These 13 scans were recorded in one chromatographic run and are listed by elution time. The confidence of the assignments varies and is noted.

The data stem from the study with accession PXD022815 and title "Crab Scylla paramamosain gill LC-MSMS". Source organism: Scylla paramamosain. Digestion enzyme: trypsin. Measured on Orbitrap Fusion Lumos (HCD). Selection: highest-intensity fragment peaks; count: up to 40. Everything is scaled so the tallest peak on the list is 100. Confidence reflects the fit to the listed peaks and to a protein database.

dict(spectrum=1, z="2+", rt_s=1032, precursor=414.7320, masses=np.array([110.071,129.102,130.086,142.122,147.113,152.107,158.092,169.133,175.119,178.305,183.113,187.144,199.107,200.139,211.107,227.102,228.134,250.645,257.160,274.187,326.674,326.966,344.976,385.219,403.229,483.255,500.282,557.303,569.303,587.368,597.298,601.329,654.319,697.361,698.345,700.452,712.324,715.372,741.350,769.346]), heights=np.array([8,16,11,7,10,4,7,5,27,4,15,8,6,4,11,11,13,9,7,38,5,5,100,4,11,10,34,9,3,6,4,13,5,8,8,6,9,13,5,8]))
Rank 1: LNTPEVR [99%]
Monoisotopic mass: 827.4501 Da; Share of listed intensity explained: 48%; Measured neutral mass: 827.449 Da
Interpreted peaks: y1 = 175.119; y2 = 274.187; y3 = 403.229; y4 = 500.282; y4++ = 250.645; y5 = 601.329; y6 = 715.372; b2 = 228.134; y1-NH3 = 158.092; y2-NH3 = 257.160; y3-H2O = 385.219; y4-NH3 = 483.255; y6-H2O = 697.361; y6-NH3 = 698.345; b2-NH3 = 211.107; a2 = 200.139; TP internal = 199.107; PE internal = 227.102

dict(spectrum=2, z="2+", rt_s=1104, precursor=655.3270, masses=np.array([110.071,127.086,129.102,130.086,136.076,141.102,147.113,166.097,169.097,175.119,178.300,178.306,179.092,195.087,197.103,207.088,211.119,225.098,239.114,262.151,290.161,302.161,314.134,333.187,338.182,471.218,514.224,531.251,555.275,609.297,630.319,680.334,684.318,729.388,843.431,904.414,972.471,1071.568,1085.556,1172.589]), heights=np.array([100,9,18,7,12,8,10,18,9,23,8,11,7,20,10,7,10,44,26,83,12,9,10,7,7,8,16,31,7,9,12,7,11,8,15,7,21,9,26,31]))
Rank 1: HSIENVVPGDSR [99%]
Monoisotopic mass: 1308.6422 Da; Share of listed intensity explained: 63%; Measured neutral mass: 1308.639 Da
Interpreted peaks: y1 = 175.119; y2 = 262.151; y5 = 531.251; y6 = 630.319; y7 = 729.388; y8 = 843.431; y9 = 972.471; y10 = 1085.556; y11 = 1172.589; b2 = 225.098; b3 = 338.182; b6 = 680.334; y5-NH3 = 514.224; b2-H2O = 207.088; a2 = 197.103; immonium H = 110.071

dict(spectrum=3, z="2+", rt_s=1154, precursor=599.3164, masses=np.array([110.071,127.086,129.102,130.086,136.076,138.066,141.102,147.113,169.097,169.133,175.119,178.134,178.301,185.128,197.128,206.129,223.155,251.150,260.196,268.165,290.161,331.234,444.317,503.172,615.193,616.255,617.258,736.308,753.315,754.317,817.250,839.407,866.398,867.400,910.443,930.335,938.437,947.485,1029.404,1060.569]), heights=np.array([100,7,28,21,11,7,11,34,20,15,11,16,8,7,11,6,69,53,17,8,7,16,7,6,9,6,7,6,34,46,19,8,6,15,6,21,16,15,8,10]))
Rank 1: HLGSQDDIALK via the M+1 peak [99%]
Monoisotopic mass: 1195.6197 Da; Share of listed intensity explained: 63%; Measured neutral mass: 1196.618 Da (M+1 peak)
Interpreted peaks: y1 = 147.113; y2 = 260.196; y3 = 331.234; y4 = 444.317; b2 = 251.150; b7 = 753.315; b8 = 866.398; y1-H2O = 129.102; y1-NH3 = 130.086; b3-H2O = 290.161; a2 = 223.155; IA internal = 185.128; immonium H = 110.071; b7 iso1 = 754.317; b8 iso1 = 867.400

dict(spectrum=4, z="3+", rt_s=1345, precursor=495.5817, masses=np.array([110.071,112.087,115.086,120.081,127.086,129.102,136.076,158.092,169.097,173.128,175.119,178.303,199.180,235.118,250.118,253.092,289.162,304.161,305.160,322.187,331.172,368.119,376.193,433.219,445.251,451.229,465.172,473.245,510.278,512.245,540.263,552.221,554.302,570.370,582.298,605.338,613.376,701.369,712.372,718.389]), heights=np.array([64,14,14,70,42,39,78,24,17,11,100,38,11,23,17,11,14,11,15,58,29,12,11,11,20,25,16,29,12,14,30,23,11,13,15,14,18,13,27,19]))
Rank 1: APASANM(+15.99)LPAAPGSGR via the M+1 peak [70%]
Measured neutral mass: 1483.723 Da (M+1 peak)
Interpreted peaks: y1 = 175.119; y4 = 376.193; y5 = 473.245; y8 = 712.372; b2 = 169.097; b6 = 512.245; y1-NH3 = 158.092; immonium R-NH3 = 112.087

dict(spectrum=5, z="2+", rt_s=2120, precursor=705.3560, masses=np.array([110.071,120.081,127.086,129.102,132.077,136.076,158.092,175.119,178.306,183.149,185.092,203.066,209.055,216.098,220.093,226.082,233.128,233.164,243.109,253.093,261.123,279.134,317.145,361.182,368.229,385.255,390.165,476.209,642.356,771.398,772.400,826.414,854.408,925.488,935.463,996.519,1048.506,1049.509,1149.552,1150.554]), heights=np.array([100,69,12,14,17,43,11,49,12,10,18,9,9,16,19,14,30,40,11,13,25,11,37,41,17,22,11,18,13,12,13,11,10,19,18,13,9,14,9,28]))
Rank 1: FLTNYEQEPIR [99%]
Monoisotopic mass: 1408.6987 Da; Share of listed intensity explained: 34%; Measured neutral mass: 1408.697 Da
Interpreted peaks: y1 = 175.119; y3 = 385.255; y5 = 642.356; y6 = 771.398; y8 = 1048.506; y9 = 1149.552; y1-NH3 = 158.092; y3-NH3 = 368.229; a2 = 233.164; immonium F = 120.081; immonium Y = 136.076

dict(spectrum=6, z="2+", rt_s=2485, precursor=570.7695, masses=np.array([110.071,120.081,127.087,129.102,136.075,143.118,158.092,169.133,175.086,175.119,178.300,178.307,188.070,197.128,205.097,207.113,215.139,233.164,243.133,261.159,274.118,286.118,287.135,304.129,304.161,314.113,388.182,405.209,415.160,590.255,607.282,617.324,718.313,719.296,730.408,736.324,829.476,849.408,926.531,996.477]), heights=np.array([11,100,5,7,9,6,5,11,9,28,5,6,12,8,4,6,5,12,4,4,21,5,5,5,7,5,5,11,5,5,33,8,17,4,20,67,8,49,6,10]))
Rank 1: GSFLEW(+15.99)TER [75%]
Measured neutral mass: 1139.524 Da
Interpreted peaks: y1 = 175.119; y2 = 304.161; y4 = 607.282; y6 = 849.408; y7 = 996.477; b4 = 405.209; b6 = 736.324; y1-NH3 = 158.092; y2-NH3 = 287.135; y3-NH3 = 388.182; y4-NH3 = 590.255; y5-NH3 = 719.296; b3-H2O = 274.118; b6-H2O = 718.313; LE-CO internal = 215.139; FL-CO internal = 233.164; LE internal = 243.133; FL internal = 261.159; W(+15.99)T-H2O internal = 286.118; W(+15.99)T internal = 304.129; immonium F = 120.081

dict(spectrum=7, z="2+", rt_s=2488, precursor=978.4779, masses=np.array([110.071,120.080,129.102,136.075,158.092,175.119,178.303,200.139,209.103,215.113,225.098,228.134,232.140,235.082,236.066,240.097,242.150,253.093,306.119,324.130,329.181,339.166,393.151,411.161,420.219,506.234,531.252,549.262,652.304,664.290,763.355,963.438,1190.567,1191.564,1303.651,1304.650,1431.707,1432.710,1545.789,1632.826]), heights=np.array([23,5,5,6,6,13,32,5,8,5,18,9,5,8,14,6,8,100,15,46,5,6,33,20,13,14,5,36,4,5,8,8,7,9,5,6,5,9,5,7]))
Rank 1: DHASIQINIAEVDESTGR via the M+1 peak [99%]
Monoisotopic mass: 1953.9392 Da; Share of listed intensity explained: 84%; Measured neutral mass: 1954.941 Da (M+1 peak)
Interpreted peaks: y1 = 175.119; y2 = 232.140; y4 = 420.219; y5 = 549.262; y6 = 664.290; y7 = 763.355; y9 = 963.438; y11 = 1190.567; y12 = 1303.651; y13 = 1431.707; b2 = 253.093; b3 = 324.130; b4 = 411.161; b6 = 652.304; y1-NH3 = 158.092; y2-NH3 = 215.113; y5-H2O = 531.252; b2-H2O = 235.082; b3-H2O = 306.119; b4-H2O = 393.151; b5-H2O = 506.234; a2 = 225.098; IN-CO internal = 200.139; HA internal = 209.103; IN internal = 228.134; IQ internal = 242.150; SIQ internal = 329.181; immonium H = 110.071; y11 iso1 = 1191.564; y12 iso1 = 1304.650; y13 iso1 = 1432.710

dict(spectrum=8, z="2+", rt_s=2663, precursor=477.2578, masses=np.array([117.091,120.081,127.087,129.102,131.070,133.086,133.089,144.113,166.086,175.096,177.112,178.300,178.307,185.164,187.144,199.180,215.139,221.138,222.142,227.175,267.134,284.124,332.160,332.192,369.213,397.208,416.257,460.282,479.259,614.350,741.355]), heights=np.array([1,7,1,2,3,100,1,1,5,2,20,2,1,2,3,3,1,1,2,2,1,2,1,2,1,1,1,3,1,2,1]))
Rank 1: VLDFFGGAK [80%]
Measured neutral mass: 952.501 Da
Interpreted peaks: y4 = 332.192; y5 = 479.259; y7 = 741.355; y1-H2O = 129.102; a2 = 185.164; immonium F = 120.081

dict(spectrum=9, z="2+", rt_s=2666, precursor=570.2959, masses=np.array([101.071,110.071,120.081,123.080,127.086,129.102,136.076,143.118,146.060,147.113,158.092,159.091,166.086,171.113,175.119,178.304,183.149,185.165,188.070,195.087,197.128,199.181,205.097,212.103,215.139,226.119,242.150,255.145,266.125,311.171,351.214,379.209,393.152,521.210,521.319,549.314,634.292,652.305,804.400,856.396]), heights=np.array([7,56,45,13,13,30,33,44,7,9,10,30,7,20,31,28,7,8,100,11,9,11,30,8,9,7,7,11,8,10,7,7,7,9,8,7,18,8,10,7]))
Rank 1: AVIAGHDGTLW [80%]
Measured neutral mass: 1138.577 Da
Interpreted peaks: y1 = 205.097; y8 = 856.396; b2 = 171.113; b6 = 549.314; b9-H2O = 804.400; a2 = 143.118; a6 = 521.319; IAG internal = 242.150; AGH internal = 266.125; IAGH internal = 379.209; immonium H = 110.071; immonium W = 159.091

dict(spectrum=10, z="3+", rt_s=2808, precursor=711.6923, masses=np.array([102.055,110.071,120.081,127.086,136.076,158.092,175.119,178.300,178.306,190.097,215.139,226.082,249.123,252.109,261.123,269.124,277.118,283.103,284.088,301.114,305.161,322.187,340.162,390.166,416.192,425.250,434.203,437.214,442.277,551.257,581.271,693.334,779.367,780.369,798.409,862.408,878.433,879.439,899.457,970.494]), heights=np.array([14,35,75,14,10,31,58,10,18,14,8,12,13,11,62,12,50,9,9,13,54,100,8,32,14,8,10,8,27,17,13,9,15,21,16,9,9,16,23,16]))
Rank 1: K(+43.01)NALDTTLAQATSGM(+15.99)EPIGR [35%] / (+43.01)-KNALDTTLAQATSGM(+15.99)EPIGR [5%]
Measured neutral mass: 2132.055 Da
Interpreted peaks (first sequence): y1 = 175.119; y4 = 442.277; y8 = 862.408; y1-NH3 = 158.092; y4-NH3 = 425.250; y8-CH4SO = 798.409; y9-CH4SO = 899.457; y10-CH4SO = 970.494; b2-NH3 = 269.124; b3-NH3 = 340.162; immonium E = 102.055

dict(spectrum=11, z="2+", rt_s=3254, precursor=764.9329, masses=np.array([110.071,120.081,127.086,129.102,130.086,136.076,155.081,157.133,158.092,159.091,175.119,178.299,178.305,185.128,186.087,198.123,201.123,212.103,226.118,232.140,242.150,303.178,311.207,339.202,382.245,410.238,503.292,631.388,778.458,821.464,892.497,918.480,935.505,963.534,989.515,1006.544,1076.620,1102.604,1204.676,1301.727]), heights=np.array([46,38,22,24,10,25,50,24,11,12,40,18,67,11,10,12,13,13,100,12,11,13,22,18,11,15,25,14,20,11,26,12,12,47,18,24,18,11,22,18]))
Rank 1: (+43.01)-AIPGALANFKSIAGR [50%]
Measured neutral mass: 1527.851 Da
Interpreted peaks: y1 = 175.119; y2 = 232.140; y3 = 303.178; y5 = 503.292; y6 = 631.388; y7 = 778.458; y8 = 892.497; y9 = 963.534; y10 = 1076.620; y12 = 1204.676; y13 = 1301.727; y1-NH3 = 158.092; PGA internal = 226.118; GAL internal = 242.150; IPGA internal = 339.202; PGALA internal = 410.238; immonium F = 120.081

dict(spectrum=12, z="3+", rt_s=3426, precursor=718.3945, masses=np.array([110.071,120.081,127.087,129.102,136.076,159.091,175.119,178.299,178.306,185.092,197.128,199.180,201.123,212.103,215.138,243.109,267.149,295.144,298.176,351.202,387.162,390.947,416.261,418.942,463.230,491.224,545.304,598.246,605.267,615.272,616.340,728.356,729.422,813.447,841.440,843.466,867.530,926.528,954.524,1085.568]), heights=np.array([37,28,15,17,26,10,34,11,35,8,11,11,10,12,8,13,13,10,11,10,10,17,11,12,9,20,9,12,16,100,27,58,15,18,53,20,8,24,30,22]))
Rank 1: RDDIDIILINQNIAEQIR via the M+1 peak [99%]
Monoisotopic mass: 2151.1648 Da; Share of listed intensity explained: 56%; Measured neutral mass: 2152.162 Da (M+1 peak)
Interpreted peaks: y1 = 175.119; y3 = 416.261; y4 = 545.304; y5 = 616.340; y6 = 729.422; y7 = 843.466; y9 = 1085.568; b3 = 387.162; b5 = 615.272; b6 = 728.356; b7 = 841.440; b8 = 954.524; b5-NH3 = 598.246; a7 = 813.447; a8 = 926.528; NQ internal = 243.109

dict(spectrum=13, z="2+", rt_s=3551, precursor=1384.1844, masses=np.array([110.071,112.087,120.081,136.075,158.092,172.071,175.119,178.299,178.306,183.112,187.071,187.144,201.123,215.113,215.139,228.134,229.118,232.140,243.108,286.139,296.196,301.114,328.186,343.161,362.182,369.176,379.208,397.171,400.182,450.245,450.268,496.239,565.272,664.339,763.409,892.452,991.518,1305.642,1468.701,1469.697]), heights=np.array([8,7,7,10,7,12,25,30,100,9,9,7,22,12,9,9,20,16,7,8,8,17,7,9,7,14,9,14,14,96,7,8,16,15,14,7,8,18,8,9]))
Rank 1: LDLNGEVTLTNQYGQEVEVVDAFGR via the M+1 peak [98%]
Monoisotopic mass: 2765.3508 Da; Share of listed intensity explained: 70%; Measured neutral mass: 2766.354 Da (M+1 peak)
Interpreted peaks: y1 = 175.119; y2 = 232.140; y3 = 379.208; y4 = 450.245; y5 = 565.272; y6 = 664.339; y7 = 763.409; y8 = 892.452; y9 = 991.518; y12 = 1305.642; y13 = 1468.701; b2 = 229.118; y1-NH3 = 158.092; y2-NH3 = 215.113; y3-NH3 = 362.182; b5-NH3 = 496.239; a2 = 201.123; NG internal = 172.071; GE internal = 187.071; TL-CO internal = 187.144; TL internal = 215.139; LN internal = 228.134; NQ internal = 243.108; GEV internal = 286.139; NGE internal = 301.114; VEV internal = 328.186; DLN internal = 343.161; DLNG internal = 400.182; immonium R-NH3 = 112.087; immonium F = 120.081; immonium Y = 136.075; y13 iso1 = 1469.697